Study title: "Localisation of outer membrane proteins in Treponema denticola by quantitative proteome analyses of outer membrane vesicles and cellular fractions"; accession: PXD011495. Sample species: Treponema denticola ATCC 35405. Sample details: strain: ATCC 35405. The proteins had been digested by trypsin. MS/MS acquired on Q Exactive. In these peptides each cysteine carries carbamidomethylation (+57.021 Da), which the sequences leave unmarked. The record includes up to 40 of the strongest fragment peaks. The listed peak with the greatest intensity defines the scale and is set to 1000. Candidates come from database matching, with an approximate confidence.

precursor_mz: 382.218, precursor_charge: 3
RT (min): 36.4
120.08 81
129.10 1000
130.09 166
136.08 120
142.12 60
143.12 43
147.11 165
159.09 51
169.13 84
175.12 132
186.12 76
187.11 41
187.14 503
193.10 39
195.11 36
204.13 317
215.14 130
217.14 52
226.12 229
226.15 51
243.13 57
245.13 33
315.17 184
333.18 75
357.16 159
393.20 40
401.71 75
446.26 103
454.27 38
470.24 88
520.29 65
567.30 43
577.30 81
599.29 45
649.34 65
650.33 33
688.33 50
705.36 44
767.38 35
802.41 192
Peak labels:
129.10  y1-H2O
130.09  y1-NH3
147.11  y1
186.12  y2-H2O
187.11  y2-NH3
187.14  a2
204.13  y2
215.14  b2
217.14  internal-ML-CO
226.12  internal-PQ
226.15  internal-KP
245.13  internal-ML
315.17  y3-H2O
333.18  y3
357.16  internal-PQM
393.20  y7-NH3^2
401.71  y7^2
446.26  y4
470.24  internal-PQML
577.30  y5
599.29  internal-PQMLE
688.33  y6-NH3
705.36  y6
802.41  y7
Top candidate: TIKPQMLEGK [99%]
Modifications: none
Calculated monoisotopic mass: 1143.6322 Da
Share of listed intensity explained: 80%
Bond coverage: 8 of 9
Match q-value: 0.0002
From protein: 2,3-bisphosphoglycerate-dependent phosphoglycerate mutase (gpmA, Q73M14)
Taxon: Treponema denticola
Precursor neutral mass: 1143.632 Da
Order taken from the database: T1-I2